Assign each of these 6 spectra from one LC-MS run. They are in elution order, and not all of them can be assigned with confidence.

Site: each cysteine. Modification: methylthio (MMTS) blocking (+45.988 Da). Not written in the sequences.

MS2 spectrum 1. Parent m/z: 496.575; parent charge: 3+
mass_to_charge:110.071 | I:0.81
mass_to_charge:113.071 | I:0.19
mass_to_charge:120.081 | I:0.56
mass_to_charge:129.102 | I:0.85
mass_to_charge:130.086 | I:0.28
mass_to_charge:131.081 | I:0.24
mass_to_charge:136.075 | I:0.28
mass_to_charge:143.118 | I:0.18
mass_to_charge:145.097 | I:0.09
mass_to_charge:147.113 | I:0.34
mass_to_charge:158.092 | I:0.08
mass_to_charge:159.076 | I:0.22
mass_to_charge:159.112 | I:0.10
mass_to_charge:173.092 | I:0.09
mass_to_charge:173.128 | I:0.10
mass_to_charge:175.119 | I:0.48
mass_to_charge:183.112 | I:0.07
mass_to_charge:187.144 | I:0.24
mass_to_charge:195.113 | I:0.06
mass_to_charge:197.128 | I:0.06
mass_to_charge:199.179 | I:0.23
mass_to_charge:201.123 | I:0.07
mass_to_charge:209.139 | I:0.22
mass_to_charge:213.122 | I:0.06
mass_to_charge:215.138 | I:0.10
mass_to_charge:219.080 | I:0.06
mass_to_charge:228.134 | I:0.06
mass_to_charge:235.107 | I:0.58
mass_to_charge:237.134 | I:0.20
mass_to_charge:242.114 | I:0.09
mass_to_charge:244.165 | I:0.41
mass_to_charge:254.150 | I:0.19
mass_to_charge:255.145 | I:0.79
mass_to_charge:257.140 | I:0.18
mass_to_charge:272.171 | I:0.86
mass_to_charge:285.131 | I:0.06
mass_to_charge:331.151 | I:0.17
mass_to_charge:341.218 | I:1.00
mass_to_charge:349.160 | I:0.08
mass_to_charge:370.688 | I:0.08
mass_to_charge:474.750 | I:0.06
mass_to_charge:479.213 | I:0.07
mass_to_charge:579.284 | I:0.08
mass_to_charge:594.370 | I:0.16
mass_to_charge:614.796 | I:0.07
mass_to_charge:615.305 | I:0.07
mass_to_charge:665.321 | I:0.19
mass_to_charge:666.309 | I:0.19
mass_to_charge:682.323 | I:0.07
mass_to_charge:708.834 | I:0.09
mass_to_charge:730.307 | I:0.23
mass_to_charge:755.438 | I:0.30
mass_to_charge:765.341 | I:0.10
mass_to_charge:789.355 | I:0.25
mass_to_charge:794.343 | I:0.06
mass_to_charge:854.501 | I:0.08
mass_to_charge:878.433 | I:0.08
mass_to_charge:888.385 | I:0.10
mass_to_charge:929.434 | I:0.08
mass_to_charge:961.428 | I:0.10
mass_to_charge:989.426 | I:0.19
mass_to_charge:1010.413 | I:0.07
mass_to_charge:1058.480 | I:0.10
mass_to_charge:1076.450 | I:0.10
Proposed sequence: ASTAVESLDNHPPK with a sodium ion in place of a proton (+21.982 Da) (unlocalised)
Conf.: fairly high
Alternatives: -
Species: Saccharomyces cerevisiae
Observed mass: 1486.703 Da
Annotation: immonium H 110.071 | y1-H2O 129.102 | y1-NH3 130.086 | a2 131.081 | y1 147.113 | b2 159.076 | b3-H2O 242.114 | y2 244.165 | y3 341.218 | int(NHP) 349.160 | y10 2+ 579.284 | y11 2+ 614.796 | y12 2+ 665.321 | y13 2+ 708.834 | y8 929.434 | y9 1058.480

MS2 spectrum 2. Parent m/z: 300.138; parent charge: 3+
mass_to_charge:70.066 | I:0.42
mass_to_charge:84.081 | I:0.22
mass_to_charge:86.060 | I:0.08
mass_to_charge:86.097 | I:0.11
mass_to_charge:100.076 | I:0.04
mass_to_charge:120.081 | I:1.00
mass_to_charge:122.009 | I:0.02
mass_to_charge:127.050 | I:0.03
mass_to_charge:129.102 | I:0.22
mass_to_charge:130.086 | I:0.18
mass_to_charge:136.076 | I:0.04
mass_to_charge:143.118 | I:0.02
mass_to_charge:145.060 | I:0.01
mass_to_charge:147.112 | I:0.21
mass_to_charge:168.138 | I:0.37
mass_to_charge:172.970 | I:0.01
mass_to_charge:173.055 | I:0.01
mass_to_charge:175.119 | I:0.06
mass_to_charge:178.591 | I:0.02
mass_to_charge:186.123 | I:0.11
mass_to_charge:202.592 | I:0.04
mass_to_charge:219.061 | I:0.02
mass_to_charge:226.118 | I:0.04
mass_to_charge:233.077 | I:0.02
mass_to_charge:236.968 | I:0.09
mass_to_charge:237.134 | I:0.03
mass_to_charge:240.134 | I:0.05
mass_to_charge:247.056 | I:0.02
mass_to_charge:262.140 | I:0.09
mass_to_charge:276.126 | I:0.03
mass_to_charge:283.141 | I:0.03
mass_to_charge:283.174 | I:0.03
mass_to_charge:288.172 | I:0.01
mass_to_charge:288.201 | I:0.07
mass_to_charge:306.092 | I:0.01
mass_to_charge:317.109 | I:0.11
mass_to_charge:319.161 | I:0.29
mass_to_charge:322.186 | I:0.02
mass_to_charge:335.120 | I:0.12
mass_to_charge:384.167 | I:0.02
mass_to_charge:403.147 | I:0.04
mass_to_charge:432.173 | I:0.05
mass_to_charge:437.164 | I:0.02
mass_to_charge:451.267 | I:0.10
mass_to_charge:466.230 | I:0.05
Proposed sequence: GKCPFGDK selected as M+1
Conf.: high
Alternatives: -
Calculated monoisotopic mass: 896.3884 Da
Species: Saccharomyces cerevisiae
Observed mass: 897.392 Da (M+1 peak)
Annotation: immonium P 70.066 | immonium K-NH3 84.081 | immonium F 120.081 | y1-H2O 129.102 | y1-NH3 130.086 | int(GD-CO) 145.060 | y1 147.112 | int(GD) 173.055 | b2 186.123 | int(CP-CO) 219.061 | int(CP) 247.056 | y2 262.140 | b3-H2O 317.109 | y3 319.161 | b3 335.120 | b4 432.173 | y4 466.230

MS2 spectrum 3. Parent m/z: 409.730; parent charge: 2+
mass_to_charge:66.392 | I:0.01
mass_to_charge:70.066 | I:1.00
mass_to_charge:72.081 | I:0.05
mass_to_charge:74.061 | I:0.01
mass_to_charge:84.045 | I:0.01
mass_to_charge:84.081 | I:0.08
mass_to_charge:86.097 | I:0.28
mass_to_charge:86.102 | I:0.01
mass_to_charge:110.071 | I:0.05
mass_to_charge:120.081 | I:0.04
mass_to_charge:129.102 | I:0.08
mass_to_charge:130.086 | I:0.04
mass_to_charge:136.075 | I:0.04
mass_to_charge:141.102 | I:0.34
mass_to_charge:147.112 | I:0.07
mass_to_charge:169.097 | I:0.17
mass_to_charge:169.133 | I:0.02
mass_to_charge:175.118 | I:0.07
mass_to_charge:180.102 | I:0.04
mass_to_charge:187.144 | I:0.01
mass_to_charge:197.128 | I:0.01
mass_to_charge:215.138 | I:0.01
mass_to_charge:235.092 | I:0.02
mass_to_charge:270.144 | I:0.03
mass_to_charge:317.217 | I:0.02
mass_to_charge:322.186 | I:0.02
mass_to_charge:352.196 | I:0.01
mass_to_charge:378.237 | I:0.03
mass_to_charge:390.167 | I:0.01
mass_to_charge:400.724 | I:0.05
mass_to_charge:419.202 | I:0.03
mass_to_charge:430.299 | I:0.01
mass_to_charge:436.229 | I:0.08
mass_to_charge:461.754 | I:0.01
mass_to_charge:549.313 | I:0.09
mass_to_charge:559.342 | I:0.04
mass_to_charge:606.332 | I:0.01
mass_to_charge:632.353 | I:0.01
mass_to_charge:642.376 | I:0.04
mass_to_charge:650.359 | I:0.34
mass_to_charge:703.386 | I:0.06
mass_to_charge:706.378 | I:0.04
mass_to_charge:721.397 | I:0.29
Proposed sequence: PATLNFR
Conf.: high
Alternatives: -
Calculated monoisotopic mass: 817.4446 Da
Species: Saccharomyces cerevisiae
Observed mass: 817.445 Da
Annotation: immonium P 70.066 | immonium T 74.061 | immonium L/I 86.097 | immonium F 120.081 | a2 141.102 | b2 169.097 | y1 175.118 | int(TL-CO) 187.144 | int(TL-H2O) 197.128 | int(TL) 215.138 | b3 270.144 | y2 322.186 | y6-H2O 2+ 352.196 | precursor-H2O 2+ 400.724 | y3-NH3 419.202 | y3 436.229 | y4 549.313 | y5-H2O 632.353 | y5 650.359 | y6-H2O 703.386 | y6 721.397

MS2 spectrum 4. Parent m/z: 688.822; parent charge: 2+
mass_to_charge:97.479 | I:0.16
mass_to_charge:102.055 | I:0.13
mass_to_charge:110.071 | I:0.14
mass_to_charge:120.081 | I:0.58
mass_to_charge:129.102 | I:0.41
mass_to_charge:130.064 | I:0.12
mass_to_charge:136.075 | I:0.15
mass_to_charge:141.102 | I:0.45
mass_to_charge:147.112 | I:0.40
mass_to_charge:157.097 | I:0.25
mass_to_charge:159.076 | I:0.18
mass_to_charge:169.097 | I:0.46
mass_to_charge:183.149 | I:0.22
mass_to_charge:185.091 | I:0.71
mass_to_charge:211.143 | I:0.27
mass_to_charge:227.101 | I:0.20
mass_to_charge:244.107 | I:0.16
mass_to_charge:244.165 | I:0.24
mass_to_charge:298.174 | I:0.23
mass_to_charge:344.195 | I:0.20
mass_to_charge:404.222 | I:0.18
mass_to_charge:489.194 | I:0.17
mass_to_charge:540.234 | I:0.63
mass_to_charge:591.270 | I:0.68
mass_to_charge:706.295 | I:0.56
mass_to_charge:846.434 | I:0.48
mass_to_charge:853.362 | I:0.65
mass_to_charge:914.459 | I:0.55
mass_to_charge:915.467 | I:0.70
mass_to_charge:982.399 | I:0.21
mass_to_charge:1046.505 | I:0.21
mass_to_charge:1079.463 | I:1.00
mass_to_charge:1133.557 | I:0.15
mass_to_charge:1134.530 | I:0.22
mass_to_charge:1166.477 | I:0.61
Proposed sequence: IPSPEFN[Deamidated]SNNEK
Conf.: fairly high
Alternatives: -
Calculated monoisotopic mass: 1375.6256 Da
Species: Saccharomyces cerevisiae
Observed mass: 1375.629 Da
Annotation: immonium E 102.055 | immonium F 120.081 | y1-H2O 129.102 | y1 147.112 | int(PS-CO) 157.097 | a2 183.149 | int(PS) 185.091 | b2 211.143 | int(PE) 227.101 | b3 298.174 | int(PEFN[Deamidated]) 489.194 | y9 2+ 540.234 | y5 591.270 | y6 706.295 | y7 853.362 | y8 982.399 | y9 1079.463 | y10 1166.477

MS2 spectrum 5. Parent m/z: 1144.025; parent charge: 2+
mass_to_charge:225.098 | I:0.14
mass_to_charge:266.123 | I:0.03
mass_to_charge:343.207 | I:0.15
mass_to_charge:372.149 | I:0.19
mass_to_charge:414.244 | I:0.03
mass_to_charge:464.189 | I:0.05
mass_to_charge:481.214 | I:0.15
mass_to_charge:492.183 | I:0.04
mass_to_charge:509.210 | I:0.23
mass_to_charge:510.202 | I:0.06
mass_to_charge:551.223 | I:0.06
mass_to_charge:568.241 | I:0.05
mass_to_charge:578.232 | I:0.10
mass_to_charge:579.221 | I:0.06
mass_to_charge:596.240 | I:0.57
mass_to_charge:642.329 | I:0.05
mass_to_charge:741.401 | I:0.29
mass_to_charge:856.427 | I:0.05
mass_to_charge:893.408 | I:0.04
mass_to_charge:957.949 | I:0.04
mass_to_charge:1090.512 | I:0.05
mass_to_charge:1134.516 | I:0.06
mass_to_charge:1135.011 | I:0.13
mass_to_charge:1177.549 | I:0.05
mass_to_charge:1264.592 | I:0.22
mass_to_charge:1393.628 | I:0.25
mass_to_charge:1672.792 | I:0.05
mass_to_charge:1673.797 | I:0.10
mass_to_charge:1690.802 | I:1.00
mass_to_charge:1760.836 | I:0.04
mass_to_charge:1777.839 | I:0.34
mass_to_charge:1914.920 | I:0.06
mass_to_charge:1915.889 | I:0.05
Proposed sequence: NEQHSPTVESSSFDVNNAPAR selected as M+1
Conf.: high
Alternatives: -
Calculated monoisotopic mass: 2285.0309 Da
Species: Saccharomyces cerevisiae
Observed mass: 2286.035 Da (M+1 peak)
Annotation: int(HS) 225.098 | int(QH) 266.123 | y3 343.207 | b3 372.149 | y4 414.244 | a4 481.214 | b4-NH3 492.183 | b4 509.210 | a5 568.241 | b5-H2O 578.232 | b5-NH3 579.221 | b5 596.240 | y6 642.329 | y7 741.401 | y8 856.427 | b8 893.408 | y18 2+ 957.949 | y10 1090.512 | precursor-H2O 2+ 1134.516 | precursor-NH3 2+ 1135.011 | y11 1177.549 | y12 1264.592 | y13 1393.628 | y16-H2O 1672.792 | y16-NH3 1673.797 | y16 1690.802 | y17 1777.839 | y18 1914.920

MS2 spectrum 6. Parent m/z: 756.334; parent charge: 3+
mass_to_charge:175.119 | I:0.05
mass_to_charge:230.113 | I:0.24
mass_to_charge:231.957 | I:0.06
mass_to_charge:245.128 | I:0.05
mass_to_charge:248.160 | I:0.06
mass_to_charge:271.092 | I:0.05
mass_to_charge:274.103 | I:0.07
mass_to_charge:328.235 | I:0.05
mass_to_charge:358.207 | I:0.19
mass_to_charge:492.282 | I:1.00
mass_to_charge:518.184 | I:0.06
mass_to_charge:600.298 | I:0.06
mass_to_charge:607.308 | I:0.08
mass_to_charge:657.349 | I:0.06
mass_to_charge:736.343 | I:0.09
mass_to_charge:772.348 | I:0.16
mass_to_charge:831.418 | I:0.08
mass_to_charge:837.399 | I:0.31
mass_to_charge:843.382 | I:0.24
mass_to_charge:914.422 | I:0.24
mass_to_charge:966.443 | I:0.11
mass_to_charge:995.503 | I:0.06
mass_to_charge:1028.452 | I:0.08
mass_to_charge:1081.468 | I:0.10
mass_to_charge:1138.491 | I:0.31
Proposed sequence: K[Glutaryl]LDEGDAANTGDETEDPFTK
Conf.: low
Alternatives: -
Observed mass: 2265.980 Da
Annotation: int(PF) 245.128 | y2 248.160 | int(TGD) 274.103 | y4 492.282 | y5 607.308 | y7 837.399 | b7 843.382 | y8 966.443 | b9 1028.452 | y9 1081.468 | y10 1138.491

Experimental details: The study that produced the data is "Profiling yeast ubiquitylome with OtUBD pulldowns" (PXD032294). Species sampled: Saccharomyces cerevisiae. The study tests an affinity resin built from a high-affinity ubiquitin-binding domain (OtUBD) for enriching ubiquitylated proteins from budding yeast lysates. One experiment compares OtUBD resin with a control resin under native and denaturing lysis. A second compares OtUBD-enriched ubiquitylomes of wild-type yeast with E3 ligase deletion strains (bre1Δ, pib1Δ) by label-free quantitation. The protease here was trypsin. Instrument of acquisition: Q Exactive.